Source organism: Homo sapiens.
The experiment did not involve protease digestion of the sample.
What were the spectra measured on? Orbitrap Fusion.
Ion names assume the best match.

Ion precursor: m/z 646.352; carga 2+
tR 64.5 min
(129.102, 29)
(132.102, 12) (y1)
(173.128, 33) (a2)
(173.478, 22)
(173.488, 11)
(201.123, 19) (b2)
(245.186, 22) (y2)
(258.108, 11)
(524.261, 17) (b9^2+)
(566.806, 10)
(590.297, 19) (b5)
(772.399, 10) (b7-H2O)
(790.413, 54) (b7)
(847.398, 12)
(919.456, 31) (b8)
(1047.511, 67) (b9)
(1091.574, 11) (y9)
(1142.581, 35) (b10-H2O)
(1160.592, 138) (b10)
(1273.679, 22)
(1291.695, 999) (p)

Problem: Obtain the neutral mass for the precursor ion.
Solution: M = (m/z − 1.00728) × 2 = 1290.689 Da.

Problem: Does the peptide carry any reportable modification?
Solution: Yes, the peptide is modified: oxidation on M5.

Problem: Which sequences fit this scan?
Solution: SLKNM[Oxidation]TVEQLL
Estimated confidence: 0.99
Runners-up: -

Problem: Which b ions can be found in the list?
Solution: b2, b5, b7, b8, b9 and b10.

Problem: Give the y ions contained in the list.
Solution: y1, y2 and y9.

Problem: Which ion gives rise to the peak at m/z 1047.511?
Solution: The identity of the m/z 1047.511 peak is b9: the first 9 residues (SLKNMTVEQ), charge 1+.